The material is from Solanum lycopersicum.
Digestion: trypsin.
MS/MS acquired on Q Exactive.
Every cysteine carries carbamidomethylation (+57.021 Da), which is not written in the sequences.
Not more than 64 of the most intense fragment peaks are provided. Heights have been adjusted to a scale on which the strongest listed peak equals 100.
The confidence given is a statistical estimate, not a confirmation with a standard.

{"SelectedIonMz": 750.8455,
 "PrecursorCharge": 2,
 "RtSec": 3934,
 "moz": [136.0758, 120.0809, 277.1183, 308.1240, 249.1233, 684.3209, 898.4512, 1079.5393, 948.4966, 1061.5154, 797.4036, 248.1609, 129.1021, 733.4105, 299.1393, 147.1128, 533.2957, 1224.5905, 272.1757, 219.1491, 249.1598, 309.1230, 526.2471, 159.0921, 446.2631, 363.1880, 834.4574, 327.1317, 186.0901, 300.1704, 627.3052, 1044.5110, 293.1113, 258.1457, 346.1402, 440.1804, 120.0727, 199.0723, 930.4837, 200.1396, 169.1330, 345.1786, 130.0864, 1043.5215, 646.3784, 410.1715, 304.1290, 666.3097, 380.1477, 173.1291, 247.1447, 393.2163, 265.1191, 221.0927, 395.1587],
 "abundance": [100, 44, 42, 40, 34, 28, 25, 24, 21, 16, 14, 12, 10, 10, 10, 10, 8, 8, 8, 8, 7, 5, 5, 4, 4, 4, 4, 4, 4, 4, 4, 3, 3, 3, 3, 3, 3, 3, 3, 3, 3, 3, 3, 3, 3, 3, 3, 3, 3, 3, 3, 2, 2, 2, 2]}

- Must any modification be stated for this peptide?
  No modifications to list.

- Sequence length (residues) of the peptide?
  Residues: 12.

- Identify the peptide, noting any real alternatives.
  FEYYTIGTYDTK (prob. 0.99)

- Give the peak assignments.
  y1: 147.1128
y2: 248.1609
y3: 363.1880
y4: 526.2471
y6: 684.3209
y7: 797.4036
y8: 898.4512
y9: 1061.5154
b2: 277.1183
b3: 440.1804
y1-H2O: 129.1021
y1-NH3: 130.0864
y3-H2O: 345.1786
y6-H2O: 666.3097
a2: 249.1233
internal-YT: 265.1191
internal-EY: 293.1113
internal-YY-CO: 299.1393
internal-YY: 327.1317
internal-TYD: 380.1477
immonium F: 120.0809
immonium Y: 136.0758
Likely co-fragmented peptide: SGYIMNTSISGLEK, charge 2, m/z 750.37; its peaks: b3 308.1240, y4 446.2631, y5 533.2957, y6 646.3784, y7 733.4105, y8 834.4574, y9 948.4966, y10 1079.5393, b12 1224.5905